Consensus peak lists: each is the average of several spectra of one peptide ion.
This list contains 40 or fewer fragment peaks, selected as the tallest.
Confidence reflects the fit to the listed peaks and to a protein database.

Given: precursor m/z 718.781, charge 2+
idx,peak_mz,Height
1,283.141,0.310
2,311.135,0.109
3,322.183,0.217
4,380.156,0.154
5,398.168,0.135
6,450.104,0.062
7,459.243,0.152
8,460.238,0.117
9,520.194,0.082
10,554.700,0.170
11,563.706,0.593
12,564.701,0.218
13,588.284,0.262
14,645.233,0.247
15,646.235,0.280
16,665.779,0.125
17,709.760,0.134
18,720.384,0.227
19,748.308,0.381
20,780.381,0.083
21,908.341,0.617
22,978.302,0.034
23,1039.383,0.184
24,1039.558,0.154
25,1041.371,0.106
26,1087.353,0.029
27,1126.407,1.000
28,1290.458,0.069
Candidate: FYSMC[Carbamidomethyl]C[Carbamidomethyl]EHFR
Probability: 99%
Close rivals: none found
Modified residues: carbamidomethylation on C5 and carbamidomethylation on C6; Molecular formula: C62H85N17O17S3; Calculated monoisotopic mass: 1435.5471 Da
Peak labels:
| m/z | ion |
|---|---|
| 283.141 | a2 |
| 311.135 | b2 |
| 322.183 | y2 |
| 380.156 | b3-H2O |
| 398.168 | b3 |
| 450.104 | int(C[Carbamidomethyl]C[Carbamidomethyl]E) |
| 459.243 | y3 |
| 520.194 | y7^2 |
| 554.700 | y8-H2O^2 |
| 563.706 | y8^2 |
| 588.284 | y4 |
| 645.233 | y9^2 |
| 709.760 | parent-H2O^2 |
| 748.308 | y5 |
| 908.341 | y6 |
| 978.302 | b7 |
| 1039.383 | y7 |
| 1126.407 | y8 |

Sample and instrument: Sample source (organism): Zea mays. Fragmentation: CID.